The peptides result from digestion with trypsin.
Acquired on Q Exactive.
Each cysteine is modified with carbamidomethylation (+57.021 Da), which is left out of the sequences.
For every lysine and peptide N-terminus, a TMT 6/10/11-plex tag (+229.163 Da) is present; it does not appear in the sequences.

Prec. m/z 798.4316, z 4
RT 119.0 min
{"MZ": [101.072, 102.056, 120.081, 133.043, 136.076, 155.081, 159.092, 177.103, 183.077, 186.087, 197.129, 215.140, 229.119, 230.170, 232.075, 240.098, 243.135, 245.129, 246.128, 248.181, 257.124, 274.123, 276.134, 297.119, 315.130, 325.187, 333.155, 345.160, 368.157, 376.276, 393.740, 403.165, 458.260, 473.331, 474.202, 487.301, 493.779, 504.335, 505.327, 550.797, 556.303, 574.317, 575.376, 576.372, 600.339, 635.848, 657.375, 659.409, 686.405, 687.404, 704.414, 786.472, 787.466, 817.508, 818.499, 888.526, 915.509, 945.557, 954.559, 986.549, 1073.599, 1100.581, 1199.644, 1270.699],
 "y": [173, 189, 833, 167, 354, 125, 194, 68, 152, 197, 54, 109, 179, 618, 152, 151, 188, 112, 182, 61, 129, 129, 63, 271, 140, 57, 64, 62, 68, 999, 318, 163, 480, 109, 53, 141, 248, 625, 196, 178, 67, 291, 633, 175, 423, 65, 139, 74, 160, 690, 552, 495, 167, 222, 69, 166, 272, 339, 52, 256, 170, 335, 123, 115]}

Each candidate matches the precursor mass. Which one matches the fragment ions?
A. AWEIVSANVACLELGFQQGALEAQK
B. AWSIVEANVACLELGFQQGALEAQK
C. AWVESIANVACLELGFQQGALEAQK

Choose B, AWSIVEANVACLELGFQQGALEAQK.

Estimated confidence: almost certain
Peak labels: 101.072 imm(Q); 102.056 imm(E); 120.081 imm(F); 133.043 imm(C(cam)); 159.092 imm(W); 186.087 internal AN; 215.140 internal LE-CO; 229.119 internal VE; 230.170 whole tag; 232.075 internal AC; 243.135 internal LE; 246.128 internal CL-CO; 257.124 internal QQ; 274.123 internal CL; 276.134 internal FQ; 297.119 internal EAN-H2O; 315.130 internal EAN; 333.155 internal GFQ; 345.160 internal ACL; 376.276 y1; 403.165 internal CLE; 474.202 internal ACLE; 487.301 y2-NH3; 504.335 y2; 556.303 b3-H2O; 574.317 b3; 575.376 y3; 659.409 a4; 686.405 y4-H2O; 687.404 b4; 704.414 y4; 786.472 b5; 817.508 y5; 888.526 y6; 915.509 b6; 945.557 y7; 986.549 b7; 1073.599 y8; 1100.581 b8; 1199.644 b9; 1270.699 b10